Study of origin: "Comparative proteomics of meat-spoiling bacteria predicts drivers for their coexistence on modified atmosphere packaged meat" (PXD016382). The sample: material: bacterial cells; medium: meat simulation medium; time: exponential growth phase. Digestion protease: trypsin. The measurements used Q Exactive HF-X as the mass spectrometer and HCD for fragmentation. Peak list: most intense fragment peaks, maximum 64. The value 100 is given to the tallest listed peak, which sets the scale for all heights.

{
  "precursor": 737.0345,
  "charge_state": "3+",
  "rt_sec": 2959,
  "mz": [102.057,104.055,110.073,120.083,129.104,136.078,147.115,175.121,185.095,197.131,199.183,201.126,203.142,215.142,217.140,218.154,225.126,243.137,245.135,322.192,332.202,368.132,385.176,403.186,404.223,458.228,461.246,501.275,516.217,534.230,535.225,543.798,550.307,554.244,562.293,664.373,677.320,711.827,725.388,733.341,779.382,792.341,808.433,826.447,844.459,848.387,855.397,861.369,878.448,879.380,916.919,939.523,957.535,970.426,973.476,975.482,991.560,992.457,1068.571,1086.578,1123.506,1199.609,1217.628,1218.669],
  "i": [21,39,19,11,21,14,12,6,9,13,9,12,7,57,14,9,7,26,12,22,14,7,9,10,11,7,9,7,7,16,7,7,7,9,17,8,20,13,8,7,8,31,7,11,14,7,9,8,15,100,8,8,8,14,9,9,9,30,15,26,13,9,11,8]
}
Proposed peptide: EIGTDKVTLEMLSDDTENAK
Confidence: confident
Calculated monoisotopic mass: 2208.0468 Da; Error: +15.8 ppm; Share of listed intensity explained: 64%; Bonds covered: 13 of 19; Protein match: Peptide ABC transporter substrate-binding protein (RAK27_15790, A0AAW9JWV7); Taxon: Carnobacterium maltaromaticum; Stretches of unproven order: E1-I2, G3-T8
Annotation: 147.115 [y1+], 218.154 [y2+], 332.202 [y3+], 461.246 [y4+], 562.293 [y5+], 677.320 [y6+], 792.341 [y7+], 879.380 [y8+], 992.457 [y9+], 1123.506 [y10+], 243.137 [b2+], 844.459 [b8+], 957.535 [b9+], 1086.578 [b10+], 543.798 [b10++], 1217.628 [b11+], 129.104 [y1-H2O+], 201.126 [y2-NH3+], 861.369 [y8-H2O+], 975.482 [y18-NH3++], 225.126 [b2-H2O+], 725.388 [b7-H2O+], 826.447 [b8-H2O+], 939.523 [b9-H2O+], 1068.571 [b10-H2O+], 1199.609 [b11-H2O+], 102.057 [a1+], 215.142 [a2+], 217.140 [int(ML-CO)], 245.135 [int(ML)], 104.055 [Imm-M]